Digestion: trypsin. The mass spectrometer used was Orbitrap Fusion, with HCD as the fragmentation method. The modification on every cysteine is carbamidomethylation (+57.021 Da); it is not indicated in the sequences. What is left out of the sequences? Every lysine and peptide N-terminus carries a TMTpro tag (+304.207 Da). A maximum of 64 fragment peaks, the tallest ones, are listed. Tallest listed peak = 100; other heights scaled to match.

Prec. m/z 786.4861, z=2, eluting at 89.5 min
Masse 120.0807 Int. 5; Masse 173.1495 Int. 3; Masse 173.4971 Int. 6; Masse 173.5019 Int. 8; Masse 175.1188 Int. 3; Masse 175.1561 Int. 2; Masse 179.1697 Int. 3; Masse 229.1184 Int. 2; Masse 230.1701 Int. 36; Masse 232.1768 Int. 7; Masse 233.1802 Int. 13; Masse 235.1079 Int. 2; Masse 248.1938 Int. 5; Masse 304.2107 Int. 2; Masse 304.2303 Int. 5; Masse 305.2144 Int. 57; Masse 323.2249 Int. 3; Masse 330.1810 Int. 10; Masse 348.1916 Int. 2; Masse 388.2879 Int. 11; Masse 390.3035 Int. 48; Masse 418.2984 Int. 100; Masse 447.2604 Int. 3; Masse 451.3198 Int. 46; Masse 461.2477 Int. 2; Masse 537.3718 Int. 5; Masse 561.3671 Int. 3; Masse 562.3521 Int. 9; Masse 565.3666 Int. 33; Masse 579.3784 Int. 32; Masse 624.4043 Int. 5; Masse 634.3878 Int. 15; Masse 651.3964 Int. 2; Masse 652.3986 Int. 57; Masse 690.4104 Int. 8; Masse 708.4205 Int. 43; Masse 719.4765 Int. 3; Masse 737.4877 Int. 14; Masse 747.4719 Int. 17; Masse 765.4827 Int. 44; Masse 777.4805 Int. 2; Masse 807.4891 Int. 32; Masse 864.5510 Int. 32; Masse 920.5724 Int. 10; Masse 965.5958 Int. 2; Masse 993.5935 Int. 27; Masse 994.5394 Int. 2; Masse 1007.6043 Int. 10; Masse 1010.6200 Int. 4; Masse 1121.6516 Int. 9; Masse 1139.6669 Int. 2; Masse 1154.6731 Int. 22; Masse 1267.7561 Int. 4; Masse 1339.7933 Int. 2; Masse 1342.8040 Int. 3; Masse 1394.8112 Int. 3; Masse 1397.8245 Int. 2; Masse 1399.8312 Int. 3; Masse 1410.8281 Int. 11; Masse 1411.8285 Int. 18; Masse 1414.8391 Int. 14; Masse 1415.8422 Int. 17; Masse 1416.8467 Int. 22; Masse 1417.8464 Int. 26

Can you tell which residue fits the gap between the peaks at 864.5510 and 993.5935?
The interval measures 129.0425 and matches glutamate (E), residue mass 129.0426.

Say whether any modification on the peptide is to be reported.
None to report.

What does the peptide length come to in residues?
Length: 8 residues.

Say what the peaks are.
120.08: imm(F)
229.12: VE internal
235.11: FS internal
305.21: whole tag
330.18: FSI-H2O internal
348.19: FSI internal
390.30: a1
418.30: b1
447.26: FSIV internal
451.32: y1
537.37: a2
561.37: y2-H2O
562.35: y2-NH3
565.37: b2
579.38: y2
624.40: a3
634.39: b3-H2O
652.40: b3
690.41: y3-H2O
708.42: y3
737.49: a4
747.47: b4-H2O
765.48: b4
777.48: precursor-H2O^2
807.49: y4
864.55: b5
920.57: y5
965.60: a6
993.59: b6
1007.60: y6
1121.65: b7
1154.67: y7

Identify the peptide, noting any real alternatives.
1) IFSIVEQK, probability 99%

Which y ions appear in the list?
y1, y2, y3, y4, y5, y6 and y7.

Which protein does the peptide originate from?
Histidine--tRNA ligase, cytoplasmic (Hars1, Q4QQV4), residues 389 to 396.

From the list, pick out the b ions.
b1, b2, b3, b4, b5, b6 and b7.